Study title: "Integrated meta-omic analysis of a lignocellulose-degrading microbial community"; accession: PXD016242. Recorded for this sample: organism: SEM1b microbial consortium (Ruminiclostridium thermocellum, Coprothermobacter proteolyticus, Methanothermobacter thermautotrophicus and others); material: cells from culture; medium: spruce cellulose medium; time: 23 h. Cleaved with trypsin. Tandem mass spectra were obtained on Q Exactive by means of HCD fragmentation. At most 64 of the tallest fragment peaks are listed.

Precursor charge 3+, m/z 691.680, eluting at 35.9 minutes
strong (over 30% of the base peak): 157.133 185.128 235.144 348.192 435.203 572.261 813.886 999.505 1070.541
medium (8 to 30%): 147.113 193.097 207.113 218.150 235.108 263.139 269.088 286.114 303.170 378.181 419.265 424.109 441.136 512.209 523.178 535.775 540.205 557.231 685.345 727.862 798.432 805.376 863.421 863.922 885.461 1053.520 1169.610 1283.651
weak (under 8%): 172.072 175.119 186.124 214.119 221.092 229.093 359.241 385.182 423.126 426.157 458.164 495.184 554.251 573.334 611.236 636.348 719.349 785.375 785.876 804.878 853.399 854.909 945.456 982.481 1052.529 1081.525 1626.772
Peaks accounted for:
y1 +K: 147.113
y2 +A: 218.150
y3 +C(cam): 378.181
y4 +G: 435.203
y5 +H: 572.261
y6 +L: 685.345
y7 +L: 798.432
y8 +S: 885.461
y9 +N: 999.505
y10 +A: 1070.541
y10^2+: 535.775
y11 +V: 1169.610
y12 +N: 1283.651
y14^2+ +GN: 727.862
y15^2+ +D: 785.375
y16 +G: 1626.772
y16^2+: 813.886
y17^2+ +V: 863.421
b2 +LA: 185.128
b3 +Y: 348.192
y9-NH3: 982.481
y10-H2O: 1052.529
y10-NH3: 1053.520
y14-NH3^2+: 719.349
y16-H2O^2+: 804.878
y16-NH3^2+: 805.376
y17-NH3^2+: 854.909
a2: 157.133
int GN: 172.072
int NV-CO: 186.124
int AY-CO: 207.113
int NV: 214.119
int NN: 229.093
int AY: 235.108
int YV-CO: 235.144
int YV: 263.139
int GNN: 286.114
int GNNV: 385.182
int HGC(cam)A: 426.157
y15^2+ M+1: 785.876
y17^2+ M+1: 863.922
Proposed sequence: LAYVGDGNNVANSLLHGC(cam)AK, very strong, 99%
PTMs: carbamidomethylation on C18
Chemical formula: C88H141N27O29S
Intensity explained: 81%
Cleavages seen: 17 of 19
Protein's organism: Acetivibrio thermocellus
Observed mass: 2072.018 Da
Order not shown by the fragments: L1-A2, G7-N8